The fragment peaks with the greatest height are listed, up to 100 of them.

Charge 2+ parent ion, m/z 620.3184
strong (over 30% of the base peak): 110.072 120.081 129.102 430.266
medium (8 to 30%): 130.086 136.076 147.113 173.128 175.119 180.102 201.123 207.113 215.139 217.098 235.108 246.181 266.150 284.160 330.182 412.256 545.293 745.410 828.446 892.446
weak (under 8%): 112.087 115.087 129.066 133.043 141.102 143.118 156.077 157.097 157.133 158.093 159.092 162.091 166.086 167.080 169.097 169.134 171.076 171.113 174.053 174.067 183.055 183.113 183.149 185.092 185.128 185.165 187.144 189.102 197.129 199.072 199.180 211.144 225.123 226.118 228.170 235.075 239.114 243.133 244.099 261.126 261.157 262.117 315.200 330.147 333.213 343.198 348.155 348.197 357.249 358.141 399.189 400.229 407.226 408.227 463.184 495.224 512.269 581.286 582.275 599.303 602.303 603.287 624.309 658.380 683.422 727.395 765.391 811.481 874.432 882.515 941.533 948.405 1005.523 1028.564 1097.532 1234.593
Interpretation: FSLM[Oxidation]SLDPSVK [0.99]
PTMs: oxidation on M4; Theoretical neutral mass: 1238.6217 Da; Matched intensity: 63%; Bonds covered: 9 of 10; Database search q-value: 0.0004; Observed mass: 1238.622 Da
Assignments:
* 147.113 = y1
* 246.181 = y2
* 333.213 = y3
* 430.266 = y4
* 545.293 = y5
* 658.380 = y6
* 745.410 = y7
* 892.446 = y8
* 1005.523 = y9
* 235.108 = b2
* 495.224 = b4
* 129.102 = y1-H2O
* 130.086 = y1-NH3
* 228.170 = y2-H2O
* 315.200 = y3-H2O
* 412.256 = y4-H2O
* 727.395 = y7-H2O
* 828.446 = y8-CH4SO
* 874.432 = y8-H2O
* 941.533 = y9-CH4SO
* 1028.564 = y10-CH4SO
* 217.098 = b2-H2O
* 330.182 = b3-H2O
* 207.113 = a2
* 157.097 = int PS-CO
* 167.080 = int PS-H2O
* 173.128 = int SL-CO
* 183.113 = int SL-H2O
* 185.092 = int PS
* 201.123 = int SL
* 235.075 = int M[Oxidation]S
* 261.126 = int LM[Oxidation]
* 266.150 = int PSV-H2O
* 284.160 = int PSV
* 399.189 = int DPSV
* 463.184 = int M[Oxidation]SLD
* 120.081 = F immonium

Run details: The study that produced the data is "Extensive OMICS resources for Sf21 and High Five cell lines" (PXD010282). The study covers Spodoptera frugiperda and Trichoplusia ni. Sample details: strain: Sf21; material: cells; extract: tryptic peptides, high pH reversed-phase prefractionated; method: MaxQuant Andromeda peak list, HCD FTMS. Digestion of the proteins employed trypsin. Fragment peaks have been charge-reduced to 1+ wherever their charge could be determined.